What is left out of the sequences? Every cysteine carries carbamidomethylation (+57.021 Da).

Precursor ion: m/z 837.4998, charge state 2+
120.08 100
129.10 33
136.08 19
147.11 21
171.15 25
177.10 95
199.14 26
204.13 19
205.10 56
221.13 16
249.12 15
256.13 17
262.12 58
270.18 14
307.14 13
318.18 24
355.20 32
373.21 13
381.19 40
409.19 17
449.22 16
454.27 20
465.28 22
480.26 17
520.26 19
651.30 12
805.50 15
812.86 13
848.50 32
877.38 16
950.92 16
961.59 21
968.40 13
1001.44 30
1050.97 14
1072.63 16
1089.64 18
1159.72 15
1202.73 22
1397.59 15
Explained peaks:
| m/z | ion |
|---|---|
| 147.11 | y1+ +K |
| 465.28 | y3+ +FK(carb) |
| 848.50 | y7+ |
| 961.59 | y8+ +L |
| 1089.64 | y9+ +Q |
| 1202.73 | y10+ +L |
| 199.14 | b2+ +VV |
| 373.21 | b4+ +SS |
| 129.10 | y1-H2O+ |
| 355.20 | b4-H2O+ |
| 454.27 | b5-H2O+ |
| 171.15 | a2+ |
| 120.08 | F immonium |
Matches:
1. VVSSVLQLGNIVFK(carb)K, strong
Theoretical neutral mass: 1672.9876 Da; Share of listed intensity explained: 38%; Cleavages seen: 8 of 14; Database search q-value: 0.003; Source protein: Myosin-11 (Myh11, O08638); Protein positions: 349-363; Protein's organism: Mus musculus; Neutral mass: 1672.985 Da; Residues whose order the peaks leave open: G9-V12, F13-K14

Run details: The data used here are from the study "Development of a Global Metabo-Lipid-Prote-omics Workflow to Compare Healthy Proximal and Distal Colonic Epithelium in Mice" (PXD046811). The biological material was derived from Mus musculus. The sample: genotype: wild type; health: healthy. Protease for the digest: trypsin. Fragment spectra were generated by HCD and measured on Q Exactive HF-X.